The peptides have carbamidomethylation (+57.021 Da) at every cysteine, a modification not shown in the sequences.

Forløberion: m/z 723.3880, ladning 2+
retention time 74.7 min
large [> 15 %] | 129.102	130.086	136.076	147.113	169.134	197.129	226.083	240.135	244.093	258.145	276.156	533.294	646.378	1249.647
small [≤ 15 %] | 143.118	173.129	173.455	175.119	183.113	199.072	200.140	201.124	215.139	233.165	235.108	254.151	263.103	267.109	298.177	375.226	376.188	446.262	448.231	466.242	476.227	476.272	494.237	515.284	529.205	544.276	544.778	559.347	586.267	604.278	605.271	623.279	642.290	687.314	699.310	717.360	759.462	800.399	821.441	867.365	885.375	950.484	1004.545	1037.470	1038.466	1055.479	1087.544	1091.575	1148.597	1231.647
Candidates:
  PVTGSGGMLIGTVEK, high, 99%
Calculated mass: 1444.7596 Da | Explained intensity: 56% | Backbone bonds with an ion: 11 of 14 | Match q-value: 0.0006 | From protein: L-erythro-3,5-diaminohexanoate dehydrogenase (kdd, Q8RHX3) | Location: 82-96 | Residues the ladder does not order: P1-V2, G6-M8
Fragment annotation:
m/z 129.102: y_1-H2O
m/z 130.086: y_1-NH3
m/z 147.113: y_1
m/z 169.134: a_2
m/z 173.129: VT-CO internal
m/z 183.113: VT-H2O internal
m/z 197.129: b_2
m/z 201.124: VT internal
m/z 258.145: y_2-H2O
m/z 276.156: y_2
m/z 298.177: b_3
m/z 375.226: y_3
m/z 476.272: y_4
m/z 515.284: y_5-H2O
m/z 533.294: y_5
m/z 646.378: y_6
m/z 687.314: b_8
m/z 759.462: y_7
m/z 800.399: b_9
m/z 1004.545: y_10
m/z 1091.575: y_11
m/z 1148.597: y_12
m/z 1231.647: y_13-H2O
m/z 1249.647: y_13

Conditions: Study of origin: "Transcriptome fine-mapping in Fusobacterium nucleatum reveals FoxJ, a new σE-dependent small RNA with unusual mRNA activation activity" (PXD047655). Sample: Fusobacterium nucleatum subsp. nucleatum ATCC 23726. Sample conditions: strain: ATCC 23726; material: cells; genome: NZ_CP028109.1. The proteins were cleaved with trypsin. Peptides were fragmented with HCD and the spectra were recorded on Orbitrap Fusion.